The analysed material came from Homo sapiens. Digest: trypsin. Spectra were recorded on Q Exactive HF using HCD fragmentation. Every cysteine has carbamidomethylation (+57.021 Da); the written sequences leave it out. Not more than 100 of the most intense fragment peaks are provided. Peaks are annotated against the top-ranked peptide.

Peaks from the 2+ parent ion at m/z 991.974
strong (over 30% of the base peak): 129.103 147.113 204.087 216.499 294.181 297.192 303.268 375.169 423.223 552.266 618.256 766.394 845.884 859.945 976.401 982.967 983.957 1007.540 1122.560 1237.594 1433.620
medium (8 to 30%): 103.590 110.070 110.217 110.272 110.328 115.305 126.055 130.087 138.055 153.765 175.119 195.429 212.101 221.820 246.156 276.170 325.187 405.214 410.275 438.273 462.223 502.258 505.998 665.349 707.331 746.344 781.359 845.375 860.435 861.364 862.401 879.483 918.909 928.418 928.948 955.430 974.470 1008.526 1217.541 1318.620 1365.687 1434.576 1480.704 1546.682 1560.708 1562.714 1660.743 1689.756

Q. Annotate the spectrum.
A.
m/z 129.103: y1-H2O
m/z 130.087: y1-NH3
m/z 147.113: y1
m/z 276.170: y2-H2O
m/z 294.181: y2
m/z 375.169: b3
m/z 405.214: y3-H2O
m/z 423.223: y3
m/z 552.266: y4
m/z 618.256: b5
m/z 665.349: y5
m/z 707.331: b12-H2O 2+
m/z 746.344: b6
m/z 766.394: y6
m/z 845.375: b14 2+
m/z 845.884: b14 2+ 13C
m/z 861.364: b7
m/z 862.401: y14 2+
m/z 879.483: y7
m/z 918.909: b15 2+
m/z 976.401: b8
m/z 982.967: parent-H2O 2+
m/z 1007.540: y8
m/z 1122.560: y9
m/z 1217.541: b10
m/z 1237.594: y10
m/z 1365.687: y11
m/z 1480.704: y12
m/z 1560.708: b13
m/z 1689.756: b14

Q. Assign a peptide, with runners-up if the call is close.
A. KMDQDKDDQITLEEFK
Confidence: 99%
Other contenders: none close